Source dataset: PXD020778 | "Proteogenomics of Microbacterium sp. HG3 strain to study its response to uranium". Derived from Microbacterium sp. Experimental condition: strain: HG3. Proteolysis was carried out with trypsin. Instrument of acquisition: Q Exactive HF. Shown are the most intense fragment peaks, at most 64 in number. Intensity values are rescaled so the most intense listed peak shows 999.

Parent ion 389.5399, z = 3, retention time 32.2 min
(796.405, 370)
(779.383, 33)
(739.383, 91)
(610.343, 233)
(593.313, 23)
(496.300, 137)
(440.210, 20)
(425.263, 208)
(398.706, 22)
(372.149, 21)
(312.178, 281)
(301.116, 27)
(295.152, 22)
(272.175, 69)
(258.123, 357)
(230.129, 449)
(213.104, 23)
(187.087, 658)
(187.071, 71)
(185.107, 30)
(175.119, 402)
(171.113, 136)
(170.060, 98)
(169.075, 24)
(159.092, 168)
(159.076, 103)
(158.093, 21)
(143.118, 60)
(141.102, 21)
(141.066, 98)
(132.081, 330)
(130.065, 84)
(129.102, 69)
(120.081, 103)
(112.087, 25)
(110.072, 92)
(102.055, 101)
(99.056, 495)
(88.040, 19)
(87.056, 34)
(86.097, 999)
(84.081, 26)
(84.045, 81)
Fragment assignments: 84.045 immonium E-H2O; 86.097 immonium L/I; 87.056 immonium N; 102.055 immonium E; 110.072 immonium H; 112.087 immonium R-NH3; 143.118 int. IG-CO; 158.093 y1-NH3; 159.076 int. GE-CO; 159.092 immonium W; 171.113 int. IG; 175.119 y1; 187.071 int. GE; 230.129 a2; 258.123 b2; 295.152 y2-NH3; 301.116 int. GEN; 312.178 y2; 372.149 int. GENA; 398.706 y7²⁺; 425.263 y3; 496.300 y4; 593.313 y5-NH3; 610.343 y5; 739.383 y6; 779.383 y7-NH3; 796.405 y7
First choice: AWIGENAIHR (secure)
Chemical formula: C52H79N17O14
Intensity explained: 68%
Bond coverage: 8 of 9
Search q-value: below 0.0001
Order not shown by the fragments: A1-W2